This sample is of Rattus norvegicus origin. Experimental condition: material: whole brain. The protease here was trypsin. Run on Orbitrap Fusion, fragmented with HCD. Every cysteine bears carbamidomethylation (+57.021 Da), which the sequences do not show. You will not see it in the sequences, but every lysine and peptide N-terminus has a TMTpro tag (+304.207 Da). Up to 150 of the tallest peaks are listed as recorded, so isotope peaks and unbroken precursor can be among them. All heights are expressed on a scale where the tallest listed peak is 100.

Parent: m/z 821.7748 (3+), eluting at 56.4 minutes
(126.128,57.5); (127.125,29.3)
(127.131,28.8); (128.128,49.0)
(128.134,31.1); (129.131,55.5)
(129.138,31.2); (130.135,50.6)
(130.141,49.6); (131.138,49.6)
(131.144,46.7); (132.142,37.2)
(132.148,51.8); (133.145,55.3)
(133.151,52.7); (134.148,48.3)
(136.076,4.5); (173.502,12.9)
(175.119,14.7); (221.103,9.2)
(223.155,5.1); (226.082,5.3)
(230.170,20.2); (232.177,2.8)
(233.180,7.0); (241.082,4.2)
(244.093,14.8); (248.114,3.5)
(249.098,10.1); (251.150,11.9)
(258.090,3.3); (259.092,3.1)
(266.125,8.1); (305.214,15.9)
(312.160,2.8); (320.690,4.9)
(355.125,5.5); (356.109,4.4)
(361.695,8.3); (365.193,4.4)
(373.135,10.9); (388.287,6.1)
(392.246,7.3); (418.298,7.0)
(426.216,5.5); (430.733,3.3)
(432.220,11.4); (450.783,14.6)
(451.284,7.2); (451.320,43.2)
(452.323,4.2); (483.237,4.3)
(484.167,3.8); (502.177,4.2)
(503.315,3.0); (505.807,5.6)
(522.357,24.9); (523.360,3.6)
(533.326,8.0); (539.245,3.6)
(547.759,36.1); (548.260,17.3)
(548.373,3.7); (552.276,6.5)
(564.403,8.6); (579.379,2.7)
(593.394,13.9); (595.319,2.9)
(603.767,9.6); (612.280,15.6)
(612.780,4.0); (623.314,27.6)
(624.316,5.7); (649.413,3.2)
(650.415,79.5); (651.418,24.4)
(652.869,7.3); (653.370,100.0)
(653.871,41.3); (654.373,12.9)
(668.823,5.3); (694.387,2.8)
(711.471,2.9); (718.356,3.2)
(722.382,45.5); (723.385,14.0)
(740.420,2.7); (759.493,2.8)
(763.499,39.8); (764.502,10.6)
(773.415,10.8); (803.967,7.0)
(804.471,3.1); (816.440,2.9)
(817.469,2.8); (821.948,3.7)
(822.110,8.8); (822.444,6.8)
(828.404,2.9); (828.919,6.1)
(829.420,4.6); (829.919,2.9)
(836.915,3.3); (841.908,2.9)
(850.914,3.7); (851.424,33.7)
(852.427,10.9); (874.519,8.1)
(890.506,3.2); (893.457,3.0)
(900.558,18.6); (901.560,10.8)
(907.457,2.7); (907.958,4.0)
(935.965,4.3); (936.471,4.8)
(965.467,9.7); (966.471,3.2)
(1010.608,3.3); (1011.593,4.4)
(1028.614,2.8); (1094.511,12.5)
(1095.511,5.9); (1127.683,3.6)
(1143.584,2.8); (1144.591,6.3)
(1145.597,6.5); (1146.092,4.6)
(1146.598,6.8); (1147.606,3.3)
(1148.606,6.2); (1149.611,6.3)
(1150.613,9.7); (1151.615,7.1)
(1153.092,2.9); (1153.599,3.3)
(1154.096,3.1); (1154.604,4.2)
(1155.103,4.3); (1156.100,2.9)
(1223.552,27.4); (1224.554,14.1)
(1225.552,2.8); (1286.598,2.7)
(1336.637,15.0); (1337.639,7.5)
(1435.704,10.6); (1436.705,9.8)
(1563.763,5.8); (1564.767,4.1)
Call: SCAVENEELVQHLGAAK - 99%
Modifications: only the fixed ones
Chemical formula: C93[13C]14H177N25[15N]4O34S
Calculated mass: 2462.3085 Da
Cleavages seen: 16 of 16
Protein's organism: Rattus norvegicus
Measured neutral mass: 2462.303 Da
Identified fragments: y1 = 451.320, y2 = 522.357, y3 = 593.394, y4 = 650.415, y5 = 763.499, y6 = 900.558, y6++ = 450.783, y7 = 1028.614, y8 = 1127.683, b1 = 392.246, b2 = 552.276, b3 = 623.314, b4 = 722.382, b5 = 851.424, b6 = 965.467, b7 = 1094.511, b8 = 1223.552, b9 = 1336.637, b10 = 1435.704, b11 = 1563.763, b12++ = 850.914, b13++ = 907.457, b14++ = 935.965, y7-NH3 = 1011.593, b12-H2O++ = 841.908, a3 = 595.319, a4 = 694.387, internal HL-CO = 223.155, internal EN-H2O = 226.082, internal EE-H2O = 241.082, internal EN = 244.093, internal HL = 251.150, internal EE = 259.092, internal QH = 266.125, internal ENE-H2O = 355.125, internal VQH = 365.193, internal ENE = 373.135, internal ENEE = 502.177, tag ion = 305.214, tag reporter = 126.128, tag reporter = 127.125, tag reporter = 127.131, tag reporter = 128.128, tag reporter = 128.134, tag reporter = 129.131, tag reporter = 129.138, tag reporter = 130.135, tag reporter = 130.141, tag reporter = 131.138, tag reporter = 131.144, tag reporter = 132.142, tag reporter = 132.148, tag reporter = 133.145, tag reporter = 133.151, tag reporter = 134.148, y6++ isotope = 451.284, y1 isotope = 452.323, y2 isotope = 523.360, b3 isotope = 624.316, y4 isotope = 651.418, b4 isotope = 723.385, y5 isotope = 764.502, b5 isotope = 852.427, y6 isotope = 901.560, b13++ isotope = 907.958, b14++ isotope = 936.471, b6 isotope = 966.471, b7 isotope = 1095.511, b8 isotope = 1224.554, b8 2nd isotope = 1225.552, b9 isotope = 1337.639, b10 isotope = 1436.705, b11 isotope = 1564.767